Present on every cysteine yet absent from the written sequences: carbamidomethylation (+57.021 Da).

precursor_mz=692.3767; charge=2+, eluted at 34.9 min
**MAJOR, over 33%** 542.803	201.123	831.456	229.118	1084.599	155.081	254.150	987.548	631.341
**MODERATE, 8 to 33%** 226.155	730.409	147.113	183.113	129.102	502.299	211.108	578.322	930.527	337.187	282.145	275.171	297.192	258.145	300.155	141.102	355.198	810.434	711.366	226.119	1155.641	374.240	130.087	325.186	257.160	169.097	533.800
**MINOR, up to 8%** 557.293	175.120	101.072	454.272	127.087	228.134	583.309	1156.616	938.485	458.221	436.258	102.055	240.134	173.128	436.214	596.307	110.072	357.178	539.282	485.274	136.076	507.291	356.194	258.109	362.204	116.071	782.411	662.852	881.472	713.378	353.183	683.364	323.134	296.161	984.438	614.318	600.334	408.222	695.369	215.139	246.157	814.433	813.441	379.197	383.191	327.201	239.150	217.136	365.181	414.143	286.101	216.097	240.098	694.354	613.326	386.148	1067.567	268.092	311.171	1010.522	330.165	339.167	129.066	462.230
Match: EVAPGVTVEQVQK (prob. 0.99)
Mods: none; Molecular formula: C60H102N16O21; Mass error: -1.2 ppm; Intensity explained: 80%; Cleavages seen: 11 of 12; Species: Myxococcus xanthus; Neutral mass: 1382.739 Da; Residues the ladder does not order: E1-V2
Marked peaks:
ion	m/z
immonium Q	101.07
a1	102.06
internal PG-28	127.09
y1-18	129.10
y1-17	130.09
internal AP-28	141.10
y1	147.11
internal PG	155.08
internal AP	169.10
a2	201.12
b2-18	211.11
internal APG	226.12
internal QV	228.13
b2	229.12
internal EQ-18	240.10
internal PGV	254.15
y2-18	257.16
internal EQ	258.11
y2-17	258.15
y2	275.17
b3-18	282.15
b3	300.16
internal VAPG	325.19
internal TVE	330.17
internal VEQ-18	339.17
internal PGVT	355.20
internal QVQ	356.19
internal VEQ	357.18
y3	374.24
b4-18	379.20
b5-18	436.21
internal TVEQ	458.22
y4-17	485.27
y4	502.30
y10-18(2+)	533.80
y10(2+)	542.80
y11(2+)	578.32
internal PGVTVE	583.31
y5-18	613.33
y5-17	614.32
y5	631.34
y6-17	713.38
y6	730.41
y7-18	813.44
y7-17	814.43
y7	831.46
y8	930.53
y9	987.55
b10	1010.52
y10-17	1067.57
y10	1084.60
y11	1155.64

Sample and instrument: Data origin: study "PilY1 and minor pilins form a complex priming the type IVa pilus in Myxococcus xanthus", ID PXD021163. The sample was sourced from Myxococcus xanthus DK 1622. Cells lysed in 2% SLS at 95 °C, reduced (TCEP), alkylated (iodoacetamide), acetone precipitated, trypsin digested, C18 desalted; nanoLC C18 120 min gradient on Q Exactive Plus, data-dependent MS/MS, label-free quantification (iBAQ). The sample: strain: DK1622 derivative. The peptides result from digestion with trypsin.